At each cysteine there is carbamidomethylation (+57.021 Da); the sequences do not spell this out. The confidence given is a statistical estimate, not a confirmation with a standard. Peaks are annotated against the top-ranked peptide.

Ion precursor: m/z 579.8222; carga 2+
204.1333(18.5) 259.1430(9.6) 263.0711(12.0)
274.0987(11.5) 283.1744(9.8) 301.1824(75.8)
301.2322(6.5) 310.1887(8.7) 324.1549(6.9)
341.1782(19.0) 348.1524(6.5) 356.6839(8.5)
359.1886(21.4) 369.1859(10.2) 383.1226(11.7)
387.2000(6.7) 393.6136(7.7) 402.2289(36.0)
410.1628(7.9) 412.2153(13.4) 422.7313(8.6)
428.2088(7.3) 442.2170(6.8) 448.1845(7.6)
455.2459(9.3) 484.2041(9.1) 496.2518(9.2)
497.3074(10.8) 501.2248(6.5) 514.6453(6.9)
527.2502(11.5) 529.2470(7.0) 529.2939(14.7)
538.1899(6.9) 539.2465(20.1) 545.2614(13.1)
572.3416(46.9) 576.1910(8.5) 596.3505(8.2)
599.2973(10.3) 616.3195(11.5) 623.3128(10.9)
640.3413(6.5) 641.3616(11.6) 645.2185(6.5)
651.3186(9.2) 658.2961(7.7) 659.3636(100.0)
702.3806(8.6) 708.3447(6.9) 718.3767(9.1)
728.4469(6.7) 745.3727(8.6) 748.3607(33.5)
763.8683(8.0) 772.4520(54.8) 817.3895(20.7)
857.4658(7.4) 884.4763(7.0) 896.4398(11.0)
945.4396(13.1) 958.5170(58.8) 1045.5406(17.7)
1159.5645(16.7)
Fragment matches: y7 659.3636 | y3 301.1824 | y10 958.5170 | y8 772.4520 | y6 572.3416 | y4 402.2289 | int. SGLT 359.1886 | y2 204.1333 | y11 1045.5406 | y7-H2O 641.3616 | int. SGE 274.0987 | y5-H2O 497.3074 | y3-H2O 283.1744 | y9-NH3 884.4763
Best candidate: LSGEISGLTPGK
Conf.: confident, 99%
Monoisotopic mass: 1157.6292 Da
Mass error: +0.6 ppm
Explained intensity: 49%
Backbone bonds with an ion: 8 of 11
Order not shown by the fragments: G3-E4, G7-L8, G11-K12

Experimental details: The protein sample was treated with trypsin for digestion. These spectra were measured on timsTOF Pro.